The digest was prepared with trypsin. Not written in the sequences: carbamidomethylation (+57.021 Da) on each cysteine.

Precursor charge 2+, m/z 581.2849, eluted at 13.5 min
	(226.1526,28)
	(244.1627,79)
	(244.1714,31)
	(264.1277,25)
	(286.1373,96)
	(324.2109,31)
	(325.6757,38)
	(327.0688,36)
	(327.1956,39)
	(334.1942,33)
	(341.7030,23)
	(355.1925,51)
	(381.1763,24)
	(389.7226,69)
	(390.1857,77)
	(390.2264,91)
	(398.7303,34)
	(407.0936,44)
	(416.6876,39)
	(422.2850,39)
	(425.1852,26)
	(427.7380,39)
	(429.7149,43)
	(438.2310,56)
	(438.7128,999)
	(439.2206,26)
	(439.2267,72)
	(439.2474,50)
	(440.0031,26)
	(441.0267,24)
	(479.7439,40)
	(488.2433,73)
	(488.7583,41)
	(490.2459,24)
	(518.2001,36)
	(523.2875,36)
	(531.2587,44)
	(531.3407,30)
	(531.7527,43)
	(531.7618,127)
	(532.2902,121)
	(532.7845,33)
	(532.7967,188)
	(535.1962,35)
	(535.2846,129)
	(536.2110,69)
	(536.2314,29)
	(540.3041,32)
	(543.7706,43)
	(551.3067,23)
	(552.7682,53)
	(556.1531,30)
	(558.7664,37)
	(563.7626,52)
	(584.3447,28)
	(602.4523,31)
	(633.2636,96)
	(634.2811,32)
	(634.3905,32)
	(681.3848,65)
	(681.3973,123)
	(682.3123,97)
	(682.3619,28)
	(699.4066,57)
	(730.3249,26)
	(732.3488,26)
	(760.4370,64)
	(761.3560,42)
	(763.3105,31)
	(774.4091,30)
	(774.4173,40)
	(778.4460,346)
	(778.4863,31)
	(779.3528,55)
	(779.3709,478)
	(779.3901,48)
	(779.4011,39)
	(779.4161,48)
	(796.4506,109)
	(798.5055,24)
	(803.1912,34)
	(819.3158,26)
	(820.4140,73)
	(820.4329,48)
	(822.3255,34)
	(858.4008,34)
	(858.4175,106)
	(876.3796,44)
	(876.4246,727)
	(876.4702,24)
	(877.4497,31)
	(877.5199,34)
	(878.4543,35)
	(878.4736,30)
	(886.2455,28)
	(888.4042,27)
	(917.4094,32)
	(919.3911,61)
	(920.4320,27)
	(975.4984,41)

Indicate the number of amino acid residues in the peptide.
10 residues long.

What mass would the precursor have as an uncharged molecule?
1160.555 Da, which is the difference m/z − 1.00728 multiplied by 2.

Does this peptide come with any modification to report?
Yes. To report: phosphorylation on T8.

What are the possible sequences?
GEVPPKET(+79.97)PK [0.99]

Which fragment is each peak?
226.1526  y2-H2O
244.1627  y2
286.1373  b3
381.1763  y6-H2O++
389.7226  y7-H3PO4++
390.1857  y6++
425.1852  y3
429.7149  y7-H2O++
438.7128  y7++
479.7439  y8-NH3++
488.2433  y8++
532.2902  p-H3PO4++
536.2110  y4-H2O
543.7706  y9-H2O++
552.7682  y9++
584.3447  y5-H3PO4
633.2636  internal PPKET(+79.97)
681.3973  y6-H3PO4
682.3123  y5
761.3560  y6-H2O
778.4460  y7-H3PO4
779.3709  y6
820.4140  b8-H3PO4
858.4175  y7-H2O
876.4246  y7
877.5199  y8-H3PO4
975.4984  y8

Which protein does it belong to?
MARCKS-related protein (MARCKSL1, P49006), residues 78 to 87.

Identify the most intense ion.
m/z 438.7128 is identified as y7++, representing the last 7 residues (PPKETPK), charge 2+.

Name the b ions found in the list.
b3.

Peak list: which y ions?
y2, y3, y5, y6, y7, y8 and y9.